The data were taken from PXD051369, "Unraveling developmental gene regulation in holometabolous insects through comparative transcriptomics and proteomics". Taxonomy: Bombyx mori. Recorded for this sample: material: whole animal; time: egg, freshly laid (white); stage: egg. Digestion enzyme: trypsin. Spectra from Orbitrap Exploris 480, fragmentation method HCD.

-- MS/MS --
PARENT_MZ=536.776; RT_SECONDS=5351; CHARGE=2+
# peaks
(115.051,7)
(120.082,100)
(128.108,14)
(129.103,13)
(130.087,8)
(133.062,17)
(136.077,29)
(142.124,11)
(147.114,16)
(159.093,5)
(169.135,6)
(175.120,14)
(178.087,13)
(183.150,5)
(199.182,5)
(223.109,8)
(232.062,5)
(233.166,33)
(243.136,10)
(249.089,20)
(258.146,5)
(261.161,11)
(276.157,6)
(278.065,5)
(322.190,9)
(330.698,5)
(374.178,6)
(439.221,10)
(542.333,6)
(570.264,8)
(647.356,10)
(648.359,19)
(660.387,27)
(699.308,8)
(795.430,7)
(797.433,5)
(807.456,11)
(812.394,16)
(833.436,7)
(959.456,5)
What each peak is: 120.082 immonium F, 233.166 a2, 136.077 immonium Y, 812.394 y6, 147.114 y1, 129.103 y1-H2O, 261.161 b2, 243.136 int. LE, 439.221 y3, 570.264 y4, 130.087 y1-NH3, 699.308 y5, 374.178 int. LEM, 276.157 y2, 959.456 y7, 258.146 y2-H2O
Hits: {"LFLEMYEK": "99%"}
Theoretical neutral mass: 1071.5311 Da | Matched intensity: 54% | From protein: Carboxylic ester hydrolase (A0A8R2AXK6) | Taxon: Bombyx mori | Residues whose order the peaks leave open: none